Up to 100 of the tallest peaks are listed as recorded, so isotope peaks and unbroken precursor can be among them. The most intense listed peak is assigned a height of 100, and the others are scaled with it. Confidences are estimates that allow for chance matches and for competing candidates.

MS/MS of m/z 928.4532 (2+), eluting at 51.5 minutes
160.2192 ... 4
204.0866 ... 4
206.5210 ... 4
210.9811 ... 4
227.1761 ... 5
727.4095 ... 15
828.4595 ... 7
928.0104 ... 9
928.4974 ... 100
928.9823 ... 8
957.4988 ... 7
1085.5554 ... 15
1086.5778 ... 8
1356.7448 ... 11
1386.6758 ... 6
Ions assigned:
727.4095 y6
828.4595 y7 +T
957.4988 y8 +E
1085.5554 y10 +GA
227.1761 b2 +II
First choice: IIEDGDGAGAETPVIENR - good
Modified residues: none | Chemical formula: C77H126N22O31 | Mass error: -2.2 ppm | Explained intensity: 24% | Backbone bonds with an ion: 5 of 17 | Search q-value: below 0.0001 | Source protein: Isoform 5 of Pericentriolar material 1 protein (PCM1, Q15154-5) | Location: 1546-1563 | Organism: Homo sapiens | Observed mass: 1854.892 Da | Residues whose order the peaks leave open: E3-A8, G9-A10, P13-R18

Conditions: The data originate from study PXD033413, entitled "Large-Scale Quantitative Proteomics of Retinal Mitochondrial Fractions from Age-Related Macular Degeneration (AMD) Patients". In terms of species, the sample is from Homo sapiens. Sample details: material: retinal pigment epithelium, organelle-enriched fraction; clinical group: no AMD (Minnesota Grading System stage 1). Proteins were subjected to digestion with trypsin. Mass spectrometer: Orbitrap Fusion Lumos.